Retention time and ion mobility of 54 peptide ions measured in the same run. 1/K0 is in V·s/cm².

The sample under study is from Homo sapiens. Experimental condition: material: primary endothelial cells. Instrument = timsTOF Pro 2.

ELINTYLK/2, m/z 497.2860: 30.0 min, 1/K0 0.863
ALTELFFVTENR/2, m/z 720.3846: 53.7 min, 1/K0 1.003
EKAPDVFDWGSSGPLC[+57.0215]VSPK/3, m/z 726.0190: 48.9 min, 1/K0 0.854
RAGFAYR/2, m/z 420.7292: 9.0 min, 1/K0 0.792
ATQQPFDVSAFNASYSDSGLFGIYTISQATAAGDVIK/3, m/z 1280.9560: 61.7 min, 1/K0 1.253
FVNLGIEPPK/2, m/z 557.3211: 37.3 min, 1/K0 0.854
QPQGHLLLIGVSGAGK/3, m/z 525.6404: 33.1 min, 1/K0 0.814
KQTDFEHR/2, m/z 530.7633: 5.7 min, 1/K0 0.848
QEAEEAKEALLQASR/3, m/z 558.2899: 20.2 min, 1/K0 0.855
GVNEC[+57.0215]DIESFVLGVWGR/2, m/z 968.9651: 61.7 min, 1/K0 1.153
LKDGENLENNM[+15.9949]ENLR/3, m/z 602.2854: 12.1 min, 1/K0 0.833
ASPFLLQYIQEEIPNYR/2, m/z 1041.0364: 60.8 min, 1/K0 1.212
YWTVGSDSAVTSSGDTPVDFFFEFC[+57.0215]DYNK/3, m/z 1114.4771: 62.1 min, 1/K0 1.077
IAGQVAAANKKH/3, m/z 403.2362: 6.0 min, 1/K0 0.719
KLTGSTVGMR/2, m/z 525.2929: 9.8 min, 1/K0 0.872
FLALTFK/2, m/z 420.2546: 43.3 min, 1/K0 0.755
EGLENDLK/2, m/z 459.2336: 14.5 min, 1/K0 0.834
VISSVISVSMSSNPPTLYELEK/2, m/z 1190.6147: 54.4 min, 1/K0 1.295
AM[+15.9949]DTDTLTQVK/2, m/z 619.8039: 13.7 min, 1/K0 0.933
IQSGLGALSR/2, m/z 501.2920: 20.3 min, 1/K0 0.854
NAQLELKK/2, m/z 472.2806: 9.8 min, 1/K0 0.825
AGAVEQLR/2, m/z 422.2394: 10.5 min, 1/K0 0.784
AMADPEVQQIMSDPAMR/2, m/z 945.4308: 40.6 min, 1/K0 1.138
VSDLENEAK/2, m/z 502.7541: 9.0 min, 1/K0 0.855
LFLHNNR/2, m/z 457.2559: 11.8 min, 1/K0 0.847
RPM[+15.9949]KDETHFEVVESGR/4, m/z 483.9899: 11.5 min, 1/K0 0.818
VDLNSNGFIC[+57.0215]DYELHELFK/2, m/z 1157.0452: 55.3 min, 1/K0 1.279
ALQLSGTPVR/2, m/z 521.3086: 22.2 min, 1/K0 0.854
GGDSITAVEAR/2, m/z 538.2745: 14.1 min, 1/K0 0.859
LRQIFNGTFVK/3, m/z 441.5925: 30.8 min, 1/K0 0.835
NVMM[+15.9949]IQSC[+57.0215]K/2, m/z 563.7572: 14.0 min, 1/K0 0.865
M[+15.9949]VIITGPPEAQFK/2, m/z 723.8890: 34.0 min, 1/K0 0.992
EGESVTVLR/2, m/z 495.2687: 17.2 min, 1/K0 0.822
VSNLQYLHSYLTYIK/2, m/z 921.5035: 48.0 min, 1/K0 1.188
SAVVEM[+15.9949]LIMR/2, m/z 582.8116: 38.1 min, 1/K0 0.892
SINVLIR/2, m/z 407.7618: 28.1 min, 1/K0 0.760
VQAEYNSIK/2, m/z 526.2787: 11.6 min, 1/K0 0.844
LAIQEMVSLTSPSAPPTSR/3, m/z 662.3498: 42.2 min, 1/K0 0.910
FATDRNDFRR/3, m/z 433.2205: 9.3 min, 1/K0 0.737
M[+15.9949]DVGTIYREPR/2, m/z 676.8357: 14.5 min, 1/K0 0.995
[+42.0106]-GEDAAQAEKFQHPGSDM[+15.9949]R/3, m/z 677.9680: 14.0 min, 1/K0 0.917
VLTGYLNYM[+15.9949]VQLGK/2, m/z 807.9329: 43.5 min, 1/K0 1.074
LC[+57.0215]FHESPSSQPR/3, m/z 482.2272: 12.8 min, 1/K0 0.783
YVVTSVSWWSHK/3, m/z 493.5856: 37.0 min, 1/K0 0.784
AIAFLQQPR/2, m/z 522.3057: 31.6 min, 1/K0 0.859
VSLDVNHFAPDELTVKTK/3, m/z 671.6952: 37.7 min, 1/K0 0.860
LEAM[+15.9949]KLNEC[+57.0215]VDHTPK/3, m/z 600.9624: 13.1 min, 1/K0 0.903
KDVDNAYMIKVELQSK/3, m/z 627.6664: 28.2 min, 1/K0 0.928
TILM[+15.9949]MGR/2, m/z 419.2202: 20.7 min, 1/K0 0.772
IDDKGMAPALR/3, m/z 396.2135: 17.2 min, 1/K0 0.749
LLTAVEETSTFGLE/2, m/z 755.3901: 51.5 min, 1/K0 1.025
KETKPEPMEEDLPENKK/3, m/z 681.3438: 10.8 min, 1/K0 0.896
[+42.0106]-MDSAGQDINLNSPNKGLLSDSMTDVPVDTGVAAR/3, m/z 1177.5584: 52.6 min, 1/K0 1.202
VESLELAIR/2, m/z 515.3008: 34.0 min, 1/K0 0.853